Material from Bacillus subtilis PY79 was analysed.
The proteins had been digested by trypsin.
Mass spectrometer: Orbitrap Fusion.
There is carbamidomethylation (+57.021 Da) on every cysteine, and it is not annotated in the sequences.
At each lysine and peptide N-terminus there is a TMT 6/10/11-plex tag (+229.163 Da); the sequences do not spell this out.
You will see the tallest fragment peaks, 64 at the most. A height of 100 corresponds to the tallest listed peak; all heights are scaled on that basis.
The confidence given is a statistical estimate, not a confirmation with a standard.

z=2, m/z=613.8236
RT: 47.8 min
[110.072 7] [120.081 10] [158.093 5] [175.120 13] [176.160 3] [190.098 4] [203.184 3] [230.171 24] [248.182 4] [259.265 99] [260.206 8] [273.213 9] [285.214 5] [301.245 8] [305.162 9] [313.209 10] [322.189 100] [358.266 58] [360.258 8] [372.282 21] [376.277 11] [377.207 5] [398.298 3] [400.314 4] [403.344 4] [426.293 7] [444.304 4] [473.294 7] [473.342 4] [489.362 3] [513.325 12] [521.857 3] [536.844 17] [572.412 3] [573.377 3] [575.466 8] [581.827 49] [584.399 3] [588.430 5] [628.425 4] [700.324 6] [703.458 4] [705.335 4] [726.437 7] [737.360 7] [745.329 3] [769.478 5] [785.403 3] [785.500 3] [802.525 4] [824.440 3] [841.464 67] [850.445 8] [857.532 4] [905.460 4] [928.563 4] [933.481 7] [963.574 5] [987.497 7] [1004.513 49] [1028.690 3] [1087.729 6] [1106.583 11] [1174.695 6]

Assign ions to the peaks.
* 175.120 = y1
* 322.189 = y2
* 737.360 = y6
* 850.445 = y7
* 377.207 = b1
* 905.460 = b6
* 158.093 = y1-NH3
* 305.162 = y2-NH3
* 426.293 = b2-CH4SO
* 513.325 = b3-CH4SO
* 726.437 = b5-CH4SO
* 841.464 = b6-CH4SO
* 581.827 = precursor-CH4SO 2+
* 120.081 = immonium F
* 230.171 = cleaved tag

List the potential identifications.
M(ox)ISVNDFR - very high

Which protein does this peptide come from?
Elongation factor P (efp, P49778), residues 1 to 8.

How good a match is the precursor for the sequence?
The calculated m/z equals 613.8237; accordingly, the error equals -0.1 ppm.